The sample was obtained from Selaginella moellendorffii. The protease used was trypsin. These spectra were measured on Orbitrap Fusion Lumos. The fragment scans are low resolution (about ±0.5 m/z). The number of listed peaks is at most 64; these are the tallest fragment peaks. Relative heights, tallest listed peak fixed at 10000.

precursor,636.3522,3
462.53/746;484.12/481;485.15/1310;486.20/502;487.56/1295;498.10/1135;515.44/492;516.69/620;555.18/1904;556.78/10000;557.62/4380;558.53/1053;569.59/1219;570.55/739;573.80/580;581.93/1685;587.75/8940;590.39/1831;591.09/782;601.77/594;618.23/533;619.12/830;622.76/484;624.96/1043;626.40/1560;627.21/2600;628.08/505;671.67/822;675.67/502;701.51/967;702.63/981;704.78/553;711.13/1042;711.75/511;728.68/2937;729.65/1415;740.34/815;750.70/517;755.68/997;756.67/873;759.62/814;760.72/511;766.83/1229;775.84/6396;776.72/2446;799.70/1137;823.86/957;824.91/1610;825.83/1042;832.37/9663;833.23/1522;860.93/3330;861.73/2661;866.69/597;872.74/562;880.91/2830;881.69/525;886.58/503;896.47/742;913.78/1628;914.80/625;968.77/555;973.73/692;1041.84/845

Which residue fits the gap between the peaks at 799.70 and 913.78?
The residue matching the gap of 114.08 is asparagine (N), residue mass 114.04.

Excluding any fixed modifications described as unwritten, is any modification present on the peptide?
No, none to report.

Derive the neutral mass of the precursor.
Computed: 1906.035 Da. Method: (m/z − 1.00728) × 3.

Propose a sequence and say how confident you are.
FPIELEHGANAGLINALK - confident

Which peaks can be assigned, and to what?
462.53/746 [b8 2+];484.12/481 [unknown];485.15/1310 [unknown];486.20/502 [unknown];487.56/1295 [b4];498.10/1135 [b9 2+];515.44/492 [unknown];516.69/620 [unknown];555.18/1904 [b10 2+ or y16 3+];556.78/10000 [unknown];557.62/4380 [unknown];558.53/1053 [y5];569.59/1219 [unknown];570.55/739 [unknown];573.80/580 [unknown];581.93/1685 [unknown];587.75/8940 [y17 3+];590.39/1831 [unknown];591.09/782 [unknown];601.77/594 [unknown];618.23/533 [unknown];619.12/830 [b12 2+];622.76/484 [unknown];624.96/1043 [unknown];626.40/1560 [unknown];627.21/2600 [unknown];628.08/505 [unknown];671.67/822 [y6];675.67/502 [b13 2+];701.51/967 [unknown];702.63/981 [unknown];704.78/553 [unknown];711.13/1042 [y14 2+];711.75/511 [unknown];728.68/2937 [y7];729.65/1415 [unknown];740.34/815 [unknown];750.70/517 [unknown];755.68/997 [unknown];756.67/873 [unknown];759.62/814 [unknown];760.72/511 [unknown];766.83/1229 [unknown];775.84/6396 [y15 2+];776.72/2446 [unknown];799.70/1137 [y8];823.86/957 [unknown];824.91/1610 [b16 2+];825.83/1042 [unknown];832.37/9663 [y16 2+];833.23/1522 [unknown];860.93/3330 [unknown];861.73/2661 [unknown];866.69/597 [b7];872.74/562 [unknown];880.91/2830 [y17 2+];881.69/525 [unknown];886.58/503 [unknown];896.47/742 [unknown];913.78/1628 [y9];914.80/625 [y9 M+1];968.77/555 [unknown];973.73/692 [unknown];1041.84/845 [y11]

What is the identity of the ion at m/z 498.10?
The annotation at m/z 498.10 is b9 2+, which stands for the first 9 residues (FPIELEHGA), charge 2+.

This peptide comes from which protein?
L-ascorbate peroxidase (SELMODRAFT_156990, D8SNR5), residues 128 to 145.

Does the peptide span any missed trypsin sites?
Count: 0.